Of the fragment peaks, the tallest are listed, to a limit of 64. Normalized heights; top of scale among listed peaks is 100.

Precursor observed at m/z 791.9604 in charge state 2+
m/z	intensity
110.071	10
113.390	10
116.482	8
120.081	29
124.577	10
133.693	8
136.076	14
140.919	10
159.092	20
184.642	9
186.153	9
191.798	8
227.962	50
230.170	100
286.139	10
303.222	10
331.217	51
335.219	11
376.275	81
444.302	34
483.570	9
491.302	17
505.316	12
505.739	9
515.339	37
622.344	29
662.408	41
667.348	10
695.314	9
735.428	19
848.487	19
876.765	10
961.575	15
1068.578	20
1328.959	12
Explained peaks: y1 376.275, y2 491.302, y3 622.344, y4 735.428, y6 1068.578, b1 331.217, b2 444.302, b3 515.339, b4 662.408, b5 848.487, b6 961.575, a1 303.222, immonium F 120.081, immonium W 159.092, intact tag 230.170
Candidate: (tmt)-TIAFWLMDK(tmt)
ID confidence: very strong, 99%
Molecular formula: C70[13C]8H121N13[15N]2O17S; Cleavages seen: 8 of 8; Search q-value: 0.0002; Order taken from the database: none

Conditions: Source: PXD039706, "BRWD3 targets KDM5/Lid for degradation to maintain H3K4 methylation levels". The sample was obtained from Drosophila melanogaster. Conditions of this sample: material: embryos; time: 18-24 h after egg laying; extract: anti-HA immunoprecipitation; mixed conditions: BRWD3-HA IP and Oregon-R control IP, 3 replicates each. Digestion: trypsin. Tandem mass spectra were obtained on Orbitrap Fusion by means of HCD fragmentation.